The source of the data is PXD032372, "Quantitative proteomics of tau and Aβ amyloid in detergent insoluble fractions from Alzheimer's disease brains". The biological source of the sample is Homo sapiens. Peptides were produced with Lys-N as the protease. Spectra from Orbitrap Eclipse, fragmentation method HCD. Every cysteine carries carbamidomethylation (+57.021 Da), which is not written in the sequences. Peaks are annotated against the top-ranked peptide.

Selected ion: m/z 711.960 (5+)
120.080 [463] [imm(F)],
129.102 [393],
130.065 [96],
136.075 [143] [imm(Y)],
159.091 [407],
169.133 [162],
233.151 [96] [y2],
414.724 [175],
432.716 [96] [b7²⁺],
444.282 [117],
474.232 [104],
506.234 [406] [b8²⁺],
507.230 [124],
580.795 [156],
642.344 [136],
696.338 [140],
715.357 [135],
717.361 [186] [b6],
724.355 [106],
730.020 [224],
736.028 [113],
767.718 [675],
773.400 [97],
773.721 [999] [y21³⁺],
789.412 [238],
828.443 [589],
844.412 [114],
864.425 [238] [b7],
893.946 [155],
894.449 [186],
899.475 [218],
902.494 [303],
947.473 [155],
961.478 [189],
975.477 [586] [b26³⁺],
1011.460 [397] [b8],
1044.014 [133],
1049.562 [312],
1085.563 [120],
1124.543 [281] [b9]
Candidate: KLAM(+15.99)QEFM(+15.99)ILPVGAESFRDAMRLGAEVYHTL [60%] or anything else [40%]
Measured neutral mass: 3554.764 Da